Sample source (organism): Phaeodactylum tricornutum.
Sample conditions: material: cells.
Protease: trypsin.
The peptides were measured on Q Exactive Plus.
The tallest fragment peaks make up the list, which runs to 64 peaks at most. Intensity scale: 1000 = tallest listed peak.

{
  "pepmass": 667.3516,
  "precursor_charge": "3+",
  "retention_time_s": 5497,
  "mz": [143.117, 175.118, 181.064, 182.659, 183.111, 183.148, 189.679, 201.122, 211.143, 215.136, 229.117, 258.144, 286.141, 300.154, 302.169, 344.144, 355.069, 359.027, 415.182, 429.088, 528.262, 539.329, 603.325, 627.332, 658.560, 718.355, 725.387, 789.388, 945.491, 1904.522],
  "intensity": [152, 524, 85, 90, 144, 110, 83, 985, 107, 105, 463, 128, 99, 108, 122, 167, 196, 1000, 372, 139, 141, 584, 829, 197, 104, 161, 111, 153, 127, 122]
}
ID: DLDAIVVELSGVADPM(ox)AIR (prob. 0.99)
Elemental formula: C86H146N22O30S
Calculated mass: 1999.0296 Da
Explained intensity: 67%
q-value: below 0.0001
From protein: CobW C-terminal domain-containing protein (PTTT1_LOCUS36248, A0A8J9X794)
Location: 157-175
Order not fixed by the main ion series: D1-L2, V7-V12, P15-I18
Fragment ions: 175.118 -> y1, 201.122 -> a2, 229.117 -> b2, 258.144 -> int. LSG, 286.141 -> int. VAD, 300.154 -> int. LDA, 302.169 -> y5(2+), 344.144 -> b3, 415.182 -> b4, 528.262 -> b5, 539.329 -> y5-64, 603.325 -> y5, 627.332 -> b6, 718.355 -> y6, 725.387 -> y7-64, 789.388 -> y7